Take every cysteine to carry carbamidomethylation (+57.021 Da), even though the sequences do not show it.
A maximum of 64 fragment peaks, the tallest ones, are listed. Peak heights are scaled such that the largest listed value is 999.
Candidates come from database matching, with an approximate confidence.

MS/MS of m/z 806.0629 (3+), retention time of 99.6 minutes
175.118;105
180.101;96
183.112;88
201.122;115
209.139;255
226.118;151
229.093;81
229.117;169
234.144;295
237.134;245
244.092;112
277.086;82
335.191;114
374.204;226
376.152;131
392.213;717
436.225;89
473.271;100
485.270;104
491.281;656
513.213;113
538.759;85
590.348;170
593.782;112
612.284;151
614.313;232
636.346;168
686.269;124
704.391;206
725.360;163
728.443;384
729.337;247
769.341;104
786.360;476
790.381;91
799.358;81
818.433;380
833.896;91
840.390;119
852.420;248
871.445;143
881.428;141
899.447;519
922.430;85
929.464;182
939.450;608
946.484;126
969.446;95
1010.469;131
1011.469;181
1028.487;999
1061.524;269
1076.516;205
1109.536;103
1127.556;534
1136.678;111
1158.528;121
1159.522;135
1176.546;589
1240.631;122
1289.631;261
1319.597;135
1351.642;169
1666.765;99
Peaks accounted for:
| m/z | ion |
|---|---|
| 234.144 | y2 +SK |
| 335.191 | y3 +T |
| 392.213 | y4 +G |
| 491.281 | y5 +V |
| 590.348 | y6 +V |
| 704.391 | y7 +N |
| 818.433 | y8 +N |
| 946.484 | y9 +Q |
| 1061.524 | y10 +D |
| 1176.546 | y11 +D |
| 1289.631 | y12 +L |
| 485.270 | b4 |
| 614.313 | b5 +E |
| 729.337 | b6 +D |
| 786.360 | b7 +G |
| 899.447 | b8 +I |
| 1028.487 | b9 +E |
| 1127.556 | b10 +V |
| 1240.631 | b11 +L |
| 374.204 | y4-H2O |
| 473.271 | y5-H2O |
| 929.464 | y9-NH3 |
| 1158.528 | y11-H2O |
| 1159.522 | y11-NH3 |
| 226.118 | b2-NH3 |
| 769.341 | b7-NH3 |
| 881.428 | b8-H2O |
| 1010.469 | b9-H2O |
| 1011.469 | b9-NH3 |
| 1109.536 | b10-H2O |
| 871.445 | a8 |
| 201.122 | internal EV-CO |
| 229.093 | internal NN |
| 229.117 | internal EV |
| 244.092 | internal NE |
Best candidate: KNELEDGIEVLDDQNNVVGTSK, very strong, 99%
PTMs: none
Molecular formula: C100H166N28O41
Precursor error: -4.0 ppm
Explained intensity: 67%
Bond coverage: 17 of 21
Protein's organism: Mytilus edulis
Precursor neutral mass: 2415.167 Da

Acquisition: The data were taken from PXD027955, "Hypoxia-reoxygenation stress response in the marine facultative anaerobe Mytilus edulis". Taxon: Mytilus edulis. Sample details: material: digestive gland mitochondria; extract: phosphoprotein enrichment; treatment: hypoxia-reoxygenation (10 min anoxia, 15 min reoxygenation). Protease for the digest: trypsin. MS/MS acquired on Q Exactive.